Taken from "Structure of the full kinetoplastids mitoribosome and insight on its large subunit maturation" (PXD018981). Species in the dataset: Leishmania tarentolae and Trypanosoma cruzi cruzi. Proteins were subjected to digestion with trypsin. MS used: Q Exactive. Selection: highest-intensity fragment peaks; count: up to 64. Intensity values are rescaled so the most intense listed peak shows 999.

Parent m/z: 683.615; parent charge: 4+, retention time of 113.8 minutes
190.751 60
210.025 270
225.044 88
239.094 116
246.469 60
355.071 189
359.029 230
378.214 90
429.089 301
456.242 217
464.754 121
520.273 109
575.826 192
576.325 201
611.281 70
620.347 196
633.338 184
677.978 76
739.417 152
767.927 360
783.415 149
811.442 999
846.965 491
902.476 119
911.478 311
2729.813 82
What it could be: {"LAQHGLYQQASGIVDELHQQRALR": "highly likely"}
Modified residues: none
Elemental formula: C118H191N39O36
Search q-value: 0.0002
Observed mass: 2730.431 Da
Ions assigned: 575.83 is y_9++, 633.34 is y_10++ +D, 739.42 is y_12++ +IV, 767.93 is y_13++ +G, 811.44 is y_14++ +S, 846.97 is y_15++ +A, 620.35 is b_6, 783.42 is b_7 +Y, 911.48 is b_8 +Q, 456.24 is b_8++, 520.27 is b_9++ +Q, 902.48 is y_16-NH3++, 576.33 is y_9++ 13C